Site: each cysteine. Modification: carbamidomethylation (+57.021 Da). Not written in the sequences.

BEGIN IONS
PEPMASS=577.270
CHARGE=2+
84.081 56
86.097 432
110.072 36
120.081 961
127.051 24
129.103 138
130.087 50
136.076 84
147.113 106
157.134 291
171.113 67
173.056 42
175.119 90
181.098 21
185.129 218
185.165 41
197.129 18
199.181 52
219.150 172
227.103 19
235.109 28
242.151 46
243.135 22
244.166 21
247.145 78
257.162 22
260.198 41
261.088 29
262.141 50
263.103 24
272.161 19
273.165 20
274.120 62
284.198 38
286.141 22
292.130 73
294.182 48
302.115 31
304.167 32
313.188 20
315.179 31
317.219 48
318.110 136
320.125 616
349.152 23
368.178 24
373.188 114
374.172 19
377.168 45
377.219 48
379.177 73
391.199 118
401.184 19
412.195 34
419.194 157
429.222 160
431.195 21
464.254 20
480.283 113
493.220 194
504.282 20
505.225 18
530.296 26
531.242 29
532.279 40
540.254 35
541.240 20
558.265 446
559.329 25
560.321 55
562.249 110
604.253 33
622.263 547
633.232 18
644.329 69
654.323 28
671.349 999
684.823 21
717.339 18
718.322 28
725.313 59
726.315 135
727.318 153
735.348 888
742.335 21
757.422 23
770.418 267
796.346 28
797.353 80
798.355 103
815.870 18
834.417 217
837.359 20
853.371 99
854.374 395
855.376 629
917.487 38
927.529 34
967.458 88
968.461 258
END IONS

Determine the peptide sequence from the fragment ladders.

The precursor m/z of 577.270 at charge 2+ translates to a neutral mass of 1152.525 Da.

In the y series, reading runs from the C-terminus and begins at water plus a proton (19.018):
y1 175.119: +156.101 = R
y3 379.177: +204.058 = maybe G + M(+15.99); order not shown
y4 493.220: +114.043 = N
y5 622.263: +129.043 = E
y6 735.348: +113.085 = L/I
y7 834.417: +99.069 = V
Difference between MH+ and the last y ion: 319.12 = unidentified residues

b ions in order from the N-terminus, measured from a proton (1.007):
b2 173.056: +172.049 = maybe D + G; order not shown
b3 320.125: +147.069 = F
b4 419.194: +99.069 = V
b5 532.279: +113.085 = L/I

Result: <gap 172.049>FVLEN<gap 204.058>R, incomplete where a mass is shown. Any L could be I.

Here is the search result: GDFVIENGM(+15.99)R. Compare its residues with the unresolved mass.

The gap of 172.049 is GD, calculated 172.048.
The gap of 204.058 is GM(+15.99), calculated 204.057.
Whole peptide: calculated 1152.523 Da, measured 1152.525.

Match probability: 99%
Identified fragments: 86.097 = imm(L/I); 120.081 = imm(F); 173.056 = b2; 175.119 = y1; 292.130 = a3; 302.115 = b3-H2O; 315.179 = y3-CH4SO; 320.125 = b3; 368.178 = y6²⁺; 379.177 = y3; 391.199 = a4; 401.184 = b4-H2O; 419.194 = b4; 429.222 = y4-CH4SO; 493.220 = y4; 504.282 = a5; 532.279 = b5; 558.265 = y5-CH4SO; 604.253 = y5-H2O; 622.263 = y5; 671.349 = y6-CH4SO; 717.339 = y6-H2O; 718.322 = y6-NH3; 735.348 = y6; 770.418 = y7-CH4SO; 834.417 = y7; 917.487 = y8-CH4SO